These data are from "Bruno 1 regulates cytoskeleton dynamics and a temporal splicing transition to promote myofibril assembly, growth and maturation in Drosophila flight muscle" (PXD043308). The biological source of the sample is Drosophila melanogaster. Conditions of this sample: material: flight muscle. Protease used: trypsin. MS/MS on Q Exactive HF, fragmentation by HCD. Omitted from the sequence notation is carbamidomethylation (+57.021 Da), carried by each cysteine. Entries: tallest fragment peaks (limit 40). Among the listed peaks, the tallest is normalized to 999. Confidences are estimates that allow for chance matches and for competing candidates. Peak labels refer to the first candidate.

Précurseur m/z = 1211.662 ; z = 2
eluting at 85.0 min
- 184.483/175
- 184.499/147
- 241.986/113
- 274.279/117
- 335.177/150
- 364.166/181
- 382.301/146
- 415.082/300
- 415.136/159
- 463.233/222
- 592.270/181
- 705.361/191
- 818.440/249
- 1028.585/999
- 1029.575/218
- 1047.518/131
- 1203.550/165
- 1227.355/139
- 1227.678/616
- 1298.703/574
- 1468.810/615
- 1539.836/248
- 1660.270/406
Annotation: y3 +GMK at 335.18, y4 +Q at 463.23, y5 +E at 592.27, y6 +L at 705.36, y7 +L at 818.44, y9 +PI at 1028.59, y11 +AQ at 1227.68, y12 +A at 1298.70, y14 +GL at 1468.81, y15 +A at 1539.84, b3-H2O at 364.17
Candidates, best first:
1) FFSLSTSLAGLAAQPILLEQGMK | fairly high, 90%
Chemical formula: C111H180N26O32S | Calculated monoisotopic mass: 2421.2978 Da | Bonds covered: 10 of 22 | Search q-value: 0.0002 | Protein's organism: Drosophila melanogaster | Observed mass: 2421.309 Da | Residues whose order the peaks leave open: F1-L8, G10-L11, A13-Q14, P15-I16, G21-K23